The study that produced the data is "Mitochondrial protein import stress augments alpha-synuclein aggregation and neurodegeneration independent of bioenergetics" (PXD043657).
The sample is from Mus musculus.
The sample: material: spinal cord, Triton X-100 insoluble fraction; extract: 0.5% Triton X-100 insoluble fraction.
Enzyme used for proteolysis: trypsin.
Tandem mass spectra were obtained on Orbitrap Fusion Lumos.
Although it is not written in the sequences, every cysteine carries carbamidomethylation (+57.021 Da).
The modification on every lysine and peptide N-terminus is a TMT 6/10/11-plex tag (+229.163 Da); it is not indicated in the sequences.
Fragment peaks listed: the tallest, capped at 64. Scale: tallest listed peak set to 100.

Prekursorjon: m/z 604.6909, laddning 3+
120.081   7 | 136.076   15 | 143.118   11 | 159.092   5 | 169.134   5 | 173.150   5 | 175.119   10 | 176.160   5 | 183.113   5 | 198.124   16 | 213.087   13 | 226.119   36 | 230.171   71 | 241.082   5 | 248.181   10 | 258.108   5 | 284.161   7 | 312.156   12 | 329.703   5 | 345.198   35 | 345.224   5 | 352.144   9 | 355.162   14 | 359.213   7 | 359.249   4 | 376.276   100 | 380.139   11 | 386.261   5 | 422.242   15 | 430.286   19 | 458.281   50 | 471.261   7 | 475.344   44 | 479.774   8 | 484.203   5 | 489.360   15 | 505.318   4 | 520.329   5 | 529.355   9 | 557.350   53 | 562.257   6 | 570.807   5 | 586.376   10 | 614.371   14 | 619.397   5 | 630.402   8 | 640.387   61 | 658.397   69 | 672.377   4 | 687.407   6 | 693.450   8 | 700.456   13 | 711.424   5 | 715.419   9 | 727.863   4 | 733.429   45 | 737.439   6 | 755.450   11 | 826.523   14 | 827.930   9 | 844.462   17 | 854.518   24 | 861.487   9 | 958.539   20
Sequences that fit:
* DIVTPVPQEEVK, 0.99
Mods: only the fixed ones
Calculated mass: 1811.0446 Da
Precursor error: +3.5 ppm
Intensity explained: 75%
Cleavages seen: 10 of 11
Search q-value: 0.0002
Taxon: Mus musculus
Residues the ladder does not order: none
Identified fragments: 198.124 [int. PQ-CO], 226.119 [int. PQ], 230.171 [tag ion], 258.108 [int. QE], 345.198 [b1], 355.162 [int. PQE], 359.249 [y1-NH3], 376.276 [y1], 422.242 [y5-H2O^2], 430.286 [a2], 458.281 [b2], 471.261 [y6-NH3^2], 475.344 [y2], 479.774 [y6^2], 484.203 [int. PQEE], 529.355 [a3], 557.350 [b3], 586.376 [y3-H2O], 630.402 [a4], 640.387 [b4-H2O], 658.397 [b4], 715.419 [y4-H2O], 733.429 [y4], 737.439 [b5-H2O], 755.450 [b5], 826.523 [a6], 844.462 [y5-NH3], 854.518 [b6], 861.487 [y5], 958.539 [y6]